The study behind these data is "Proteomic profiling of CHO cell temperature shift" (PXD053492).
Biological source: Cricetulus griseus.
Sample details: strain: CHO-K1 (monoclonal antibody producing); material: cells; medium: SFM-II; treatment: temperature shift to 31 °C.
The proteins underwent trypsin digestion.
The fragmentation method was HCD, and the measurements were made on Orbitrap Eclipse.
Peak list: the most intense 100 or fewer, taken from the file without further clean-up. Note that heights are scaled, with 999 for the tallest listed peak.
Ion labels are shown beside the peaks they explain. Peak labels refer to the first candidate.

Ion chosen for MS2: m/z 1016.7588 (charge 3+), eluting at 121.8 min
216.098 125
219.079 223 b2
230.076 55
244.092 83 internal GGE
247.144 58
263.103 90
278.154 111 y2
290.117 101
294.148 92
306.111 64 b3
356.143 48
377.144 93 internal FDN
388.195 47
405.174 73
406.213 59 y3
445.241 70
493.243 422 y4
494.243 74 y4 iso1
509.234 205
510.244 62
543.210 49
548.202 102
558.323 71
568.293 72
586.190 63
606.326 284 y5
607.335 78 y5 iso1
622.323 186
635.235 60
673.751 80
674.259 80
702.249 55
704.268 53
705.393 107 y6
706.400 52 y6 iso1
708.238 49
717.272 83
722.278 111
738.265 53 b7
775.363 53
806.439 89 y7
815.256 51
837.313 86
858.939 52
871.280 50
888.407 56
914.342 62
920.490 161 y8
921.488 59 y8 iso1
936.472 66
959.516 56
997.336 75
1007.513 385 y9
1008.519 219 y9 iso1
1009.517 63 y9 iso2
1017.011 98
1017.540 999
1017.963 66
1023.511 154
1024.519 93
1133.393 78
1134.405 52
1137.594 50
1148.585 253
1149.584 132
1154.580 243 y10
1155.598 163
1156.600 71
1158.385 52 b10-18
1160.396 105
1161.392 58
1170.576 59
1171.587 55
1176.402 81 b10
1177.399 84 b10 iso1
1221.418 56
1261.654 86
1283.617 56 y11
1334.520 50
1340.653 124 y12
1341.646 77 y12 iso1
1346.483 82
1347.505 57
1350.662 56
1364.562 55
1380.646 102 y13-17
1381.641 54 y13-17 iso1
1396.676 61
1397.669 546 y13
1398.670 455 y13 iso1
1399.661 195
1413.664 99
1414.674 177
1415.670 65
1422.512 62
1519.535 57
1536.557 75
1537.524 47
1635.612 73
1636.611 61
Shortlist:
1) M[Oxidation]ASPDGYDC[Carbamidomethyl]YFDNVGGEFSNTVISQMK	0.99
Modified residues: oxidation on M1 and carbamidomethylation on C9; Molecular formula: C130H190N32O47S3; Calculated monoisotopic mass: 3047.2623 Da; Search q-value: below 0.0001; Order not fixed by the main ion series: M1-A2, P4-Y7, D8-Y10, F11-V14, M26-K27